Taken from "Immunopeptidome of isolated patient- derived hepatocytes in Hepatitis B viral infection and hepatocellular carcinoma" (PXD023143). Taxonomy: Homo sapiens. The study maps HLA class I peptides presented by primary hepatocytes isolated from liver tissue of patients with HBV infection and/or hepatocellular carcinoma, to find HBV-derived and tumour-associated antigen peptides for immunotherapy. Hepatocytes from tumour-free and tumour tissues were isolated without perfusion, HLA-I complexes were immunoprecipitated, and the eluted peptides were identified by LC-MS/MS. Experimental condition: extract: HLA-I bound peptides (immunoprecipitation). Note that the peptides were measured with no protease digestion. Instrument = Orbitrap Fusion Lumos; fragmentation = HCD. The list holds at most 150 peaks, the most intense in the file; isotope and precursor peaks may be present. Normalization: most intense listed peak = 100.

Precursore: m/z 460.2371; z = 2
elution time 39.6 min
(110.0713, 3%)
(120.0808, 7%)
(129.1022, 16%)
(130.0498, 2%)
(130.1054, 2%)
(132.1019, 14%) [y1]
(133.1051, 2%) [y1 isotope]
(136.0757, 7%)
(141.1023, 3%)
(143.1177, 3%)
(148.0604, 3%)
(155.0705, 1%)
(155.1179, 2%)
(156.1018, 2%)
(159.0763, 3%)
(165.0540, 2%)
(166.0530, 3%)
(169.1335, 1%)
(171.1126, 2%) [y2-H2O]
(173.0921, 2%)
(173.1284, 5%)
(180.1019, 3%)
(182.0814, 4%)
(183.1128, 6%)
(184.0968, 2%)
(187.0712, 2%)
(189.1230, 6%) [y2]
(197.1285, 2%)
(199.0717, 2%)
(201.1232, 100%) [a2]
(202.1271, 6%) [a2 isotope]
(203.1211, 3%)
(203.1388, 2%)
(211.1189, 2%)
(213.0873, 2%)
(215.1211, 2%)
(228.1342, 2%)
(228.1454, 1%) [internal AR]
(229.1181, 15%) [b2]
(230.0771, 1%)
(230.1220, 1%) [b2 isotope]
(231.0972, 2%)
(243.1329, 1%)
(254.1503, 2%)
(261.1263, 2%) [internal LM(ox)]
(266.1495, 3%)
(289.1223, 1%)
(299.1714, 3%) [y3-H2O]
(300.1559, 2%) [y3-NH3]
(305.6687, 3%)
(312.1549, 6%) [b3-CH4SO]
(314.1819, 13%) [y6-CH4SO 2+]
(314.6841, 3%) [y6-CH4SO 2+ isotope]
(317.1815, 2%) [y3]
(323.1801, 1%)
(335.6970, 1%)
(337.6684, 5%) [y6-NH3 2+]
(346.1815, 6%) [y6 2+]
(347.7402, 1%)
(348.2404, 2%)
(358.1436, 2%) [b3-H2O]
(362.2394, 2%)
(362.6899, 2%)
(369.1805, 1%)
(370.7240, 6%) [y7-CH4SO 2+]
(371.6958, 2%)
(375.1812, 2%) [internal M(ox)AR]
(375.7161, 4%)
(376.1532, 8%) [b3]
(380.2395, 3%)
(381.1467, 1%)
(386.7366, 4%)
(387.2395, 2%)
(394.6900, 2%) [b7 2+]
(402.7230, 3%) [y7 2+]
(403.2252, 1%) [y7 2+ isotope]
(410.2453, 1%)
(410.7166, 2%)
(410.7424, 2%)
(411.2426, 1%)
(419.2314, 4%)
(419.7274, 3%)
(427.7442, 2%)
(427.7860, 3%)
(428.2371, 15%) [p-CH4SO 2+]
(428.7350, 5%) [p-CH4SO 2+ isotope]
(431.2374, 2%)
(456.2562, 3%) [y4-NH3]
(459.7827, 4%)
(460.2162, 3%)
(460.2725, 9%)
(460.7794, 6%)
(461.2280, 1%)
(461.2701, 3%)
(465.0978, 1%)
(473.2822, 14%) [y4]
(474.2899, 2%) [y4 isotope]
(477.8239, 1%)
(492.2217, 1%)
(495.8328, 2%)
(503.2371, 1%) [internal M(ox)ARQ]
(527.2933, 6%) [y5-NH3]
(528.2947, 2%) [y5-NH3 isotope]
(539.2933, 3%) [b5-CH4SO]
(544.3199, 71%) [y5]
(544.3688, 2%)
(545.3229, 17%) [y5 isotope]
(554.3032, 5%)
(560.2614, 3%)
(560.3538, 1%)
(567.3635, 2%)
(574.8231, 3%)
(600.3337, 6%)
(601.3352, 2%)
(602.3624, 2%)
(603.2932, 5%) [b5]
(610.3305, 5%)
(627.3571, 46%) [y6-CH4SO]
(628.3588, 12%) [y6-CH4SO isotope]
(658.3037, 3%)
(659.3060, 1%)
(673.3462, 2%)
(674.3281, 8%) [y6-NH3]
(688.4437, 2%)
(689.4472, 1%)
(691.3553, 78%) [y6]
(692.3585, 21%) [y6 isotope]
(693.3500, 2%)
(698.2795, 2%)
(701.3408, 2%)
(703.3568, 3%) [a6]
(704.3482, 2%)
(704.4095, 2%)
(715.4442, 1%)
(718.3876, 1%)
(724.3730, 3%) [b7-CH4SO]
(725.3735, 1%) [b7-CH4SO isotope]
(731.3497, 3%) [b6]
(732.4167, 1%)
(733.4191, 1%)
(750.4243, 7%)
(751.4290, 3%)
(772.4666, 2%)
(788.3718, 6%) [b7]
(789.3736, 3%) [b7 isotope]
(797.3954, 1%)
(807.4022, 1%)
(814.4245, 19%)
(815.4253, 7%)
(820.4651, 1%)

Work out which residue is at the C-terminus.
Leucine or isoleucine, i.e. L/I.

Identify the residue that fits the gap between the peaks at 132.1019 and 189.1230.
Observed 57.0211, residue mass 57.0215, matched to glycine (G).

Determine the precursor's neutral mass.
918.460 Da, obtained as 2 × (m/z − 1.00728).

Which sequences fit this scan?
DLM(ox)ARQGL (99%)

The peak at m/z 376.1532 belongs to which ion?
m/z 376.1532 is assigned as b3, that is, the first 3 residues (DLM), charge 1+.

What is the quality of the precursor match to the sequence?
m/z calculated: 460.2369. Resulting error: +0.4 ppm.

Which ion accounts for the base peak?
m/z 201.1232: a2, the first 2 residues (DL), charge 1+, minus CO.